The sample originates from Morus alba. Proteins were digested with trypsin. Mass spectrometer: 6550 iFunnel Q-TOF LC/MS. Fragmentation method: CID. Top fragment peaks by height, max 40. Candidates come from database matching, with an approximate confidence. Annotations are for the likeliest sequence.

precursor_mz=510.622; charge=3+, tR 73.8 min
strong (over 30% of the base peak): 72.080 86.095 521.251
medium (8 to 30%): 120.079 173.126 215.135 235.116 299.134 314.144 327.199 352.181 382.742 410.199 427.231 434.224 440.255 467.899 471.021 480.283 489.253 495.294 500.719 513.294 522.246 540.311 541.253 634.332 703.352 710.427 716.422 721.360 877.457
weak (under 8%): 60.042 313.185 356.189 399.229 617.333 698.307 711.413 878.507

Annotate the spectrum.
- y3 +VC[Carbamidomethyl]R, 434.224
- y4 +S, 521.251
- y5 +L, 634.332
- y6 +S, 721.360
- y8 +GV, 877.457
- b4, 356.189
- b5 +A, 427.231
- b6 +I, 540.311
- b8 +LG, 710.427
- y6-H2O, 703.352
- y6-H2O^2+, 352.181
- b5-NH3, 410.199
- b10-H2O, 878.507
- int(GANA), 314.144
- immonium V, 72.080
- immonium L/I, 86.095

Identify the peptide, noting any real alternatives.
LGANAILGVSLSVC[Carbamidomethyl]R
Confidence: firm, 99%
Competing matches: none close

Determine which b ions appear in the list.
b4, b5, b6 and b8.

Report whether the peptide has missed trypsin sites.
Missed sites: 0.